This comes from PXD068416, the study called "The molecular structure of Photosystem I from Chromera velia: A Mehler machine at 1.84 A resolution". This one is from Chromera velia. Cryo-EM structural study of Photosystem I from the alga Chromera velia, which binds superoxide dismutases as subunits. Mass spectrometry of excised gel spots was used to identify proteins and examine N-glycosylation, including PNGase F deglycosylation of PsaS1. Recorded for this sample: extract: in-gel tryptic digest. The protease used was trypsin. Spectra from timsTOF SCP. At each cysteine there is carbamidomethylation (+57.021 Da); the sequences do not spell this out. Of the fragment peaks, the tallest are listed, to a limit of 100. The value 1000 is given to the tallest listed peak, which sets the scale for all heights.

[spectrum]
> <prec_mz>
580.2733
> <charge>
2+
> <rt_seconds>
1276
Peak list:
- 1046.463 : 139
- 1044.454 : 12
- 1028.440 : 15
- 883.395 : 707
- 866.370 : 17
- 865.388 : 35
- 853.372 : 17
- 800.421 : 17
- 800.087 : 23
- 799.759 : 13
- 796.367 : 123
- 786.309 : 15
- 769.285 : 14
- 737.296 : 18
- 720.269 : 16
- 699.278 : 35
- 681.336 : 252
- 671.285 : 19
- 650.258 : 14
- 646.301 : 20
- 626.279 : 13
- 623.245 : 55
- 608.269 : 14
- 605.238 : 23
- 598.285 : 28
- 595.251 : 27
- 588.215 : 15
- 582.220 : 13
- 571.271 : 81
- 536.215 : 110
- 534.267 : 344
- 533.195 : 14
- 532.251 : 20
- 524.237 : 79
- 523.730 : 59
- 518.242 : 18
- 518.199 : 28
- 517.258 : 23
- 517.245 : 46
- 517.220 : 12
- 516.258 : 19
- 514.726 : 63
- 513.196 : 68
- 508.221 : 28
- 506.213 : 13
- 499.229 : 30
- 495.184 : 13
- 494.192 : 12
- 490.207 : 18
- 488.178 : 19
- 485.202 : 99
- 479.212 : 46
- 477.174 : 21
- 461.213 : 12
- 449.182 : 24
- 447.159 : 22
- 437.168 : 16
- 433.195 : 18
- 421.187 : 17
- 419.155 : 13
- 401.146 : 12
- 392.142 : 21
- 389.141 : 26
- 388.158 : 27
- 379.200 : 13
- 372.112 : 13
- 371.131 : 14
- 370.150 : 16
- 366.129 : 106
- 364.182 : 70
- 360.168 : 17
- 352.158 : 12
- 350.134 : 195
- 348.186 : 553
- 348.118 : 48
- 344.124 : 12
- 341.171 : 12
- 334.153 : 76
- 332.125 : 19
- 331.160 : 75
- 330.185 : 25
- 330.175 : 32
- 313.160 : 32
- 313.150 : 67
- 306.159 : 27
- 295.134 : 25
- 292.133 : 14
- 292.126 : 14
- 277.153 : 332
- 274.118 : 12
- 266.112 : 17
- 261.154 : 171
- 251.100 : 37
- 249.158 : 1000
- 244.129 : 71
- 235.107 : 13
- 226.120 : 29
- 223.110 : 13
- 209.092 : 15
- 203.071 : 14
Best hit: IYSDFWSNK (near certain, 99%)
Formula: C55H74N12O16
Intensity explained: 80%
Bonds covered: 7 of 8
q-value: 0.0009
Measured neutral mass: 1158.532 Da
Residues whose order the peaks leave open: N8-K9
Interpreted peaks: 244.129 is y2-NH3, 249.158 is a2, 251.100 is int. YS, 261.154 is y2, 274.118 is int. WS, 277.153 is b2, 306.159 is int. FW-CO, 330.175 is y3-H2O, 331.160 is y3-NH3, 332.125 is int. SDF-H2O, 334.153 is int. FW, 341.171 is y5(2+), 348.118 is int. YSD-H2O, 348.186 is y3, 350.134 is int. SDF, 364.182 is b3, 366.129 is int. YSD, 370.150 is int. WSN-H2O, 388.158 is int. WSN, 421.187 is int. FWS, 433.195 is y7-H2O(2+), 449.182 is int. DFW, 479.212 is b4, 513.196 is int. YSDF, 514.726 is y8-H2O(2+), 516.258 is y4-H2O, 517.245 is y4-NH3, 523.730 is y8(2+), 534.267 is y4, 536.215 is int. SDFW, 571.271 is precursor-H2O(2+), 598.285 is a5, 608.269 is b5-H2O, 626.279 is b5, 681.336 is y5, 796.367 is y6, 865.388 is y7-H2O, 866.370 is y7-NH3, 883.395 is y7, 1028.440 is y8-H2O, 1046.463 is y8